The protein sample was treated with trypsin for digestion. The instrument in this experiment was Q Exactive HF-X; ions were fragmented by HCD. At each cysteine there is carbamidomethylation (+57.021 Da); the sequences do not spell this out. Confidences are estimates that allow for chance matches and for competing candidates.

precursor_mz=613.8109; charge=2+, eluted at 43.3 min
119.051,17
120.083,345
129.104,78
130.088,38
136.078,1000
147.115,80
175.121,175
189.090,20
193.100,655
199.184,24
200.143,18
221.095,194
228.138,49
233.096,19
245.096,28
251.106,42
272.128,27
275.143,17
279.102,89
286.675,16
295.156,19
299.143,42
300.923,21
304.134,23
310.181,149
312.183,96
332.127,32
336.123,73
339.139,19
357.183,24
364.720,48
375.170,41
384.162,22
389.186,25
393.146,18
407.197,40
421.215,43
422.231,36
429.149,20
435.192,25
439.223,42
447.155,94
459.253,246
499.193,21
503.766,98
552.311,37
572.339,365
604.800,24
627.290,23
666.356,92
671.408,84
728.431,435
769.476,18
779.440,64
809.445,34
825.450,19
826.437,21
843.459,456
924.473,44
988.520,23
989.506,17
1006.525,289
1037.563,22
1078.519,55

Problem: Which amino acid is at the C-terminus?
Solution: Arginine [R].

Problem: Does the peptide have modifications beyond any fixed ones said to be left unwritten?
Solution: Modifications to report: none.

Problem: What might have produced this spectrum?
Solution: GYYDGVIFHR [near certain, 99%]

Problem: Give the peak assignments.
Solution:
| m/z | ion |
|---|---|
| 120.083 | F immonium |
| 136.078 | Y immonium |
| 175.121 | y1 |
| 193.100 | a2 |
| 221.095 | b2 |
| 251.106 | internal-YD-CO |
| 272.128 | internal-DGV |
| 279.102 | internal-YD |
| 295.156 | y2-NH3 |
| 312.183 | y2 |
| 336.123 | internal-YDG |
| 364.720 | y6++ |
| 384.162 | b3 |
| 422.231 | y7++ |
| 435.192 | internal-YDGV |
| 459.253 | y3 |
| 499.193 | b4 |
| 503.766 | y8++ |
| 572.339 | y4 |
| 604.800 | p-H2O++ |
| 671.408 | y5 |
| 728.431 | y6 |
| 825.450 | y7-H2O |
| 826.437 | y7-NH3 |
| 843.459 | y7 |
| 988.520 | y8-H2O |
| 989.506 | y8-NH3 |
| 1006.525 | y8 |

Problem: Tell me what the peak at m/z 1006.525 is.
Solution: The signal at m/z 1006.525 is annotated y8: the last 8 residues (YDGVIFHR), charge 1+.

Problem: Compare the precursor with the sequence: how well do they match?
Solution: Referenced to the computed m/z of 613.8013, the error is +15.7 ppm.

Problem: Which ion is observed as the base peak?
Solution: m/z 136.078 is labelled Y immonium, which refers to the immonium ion of tyrosine.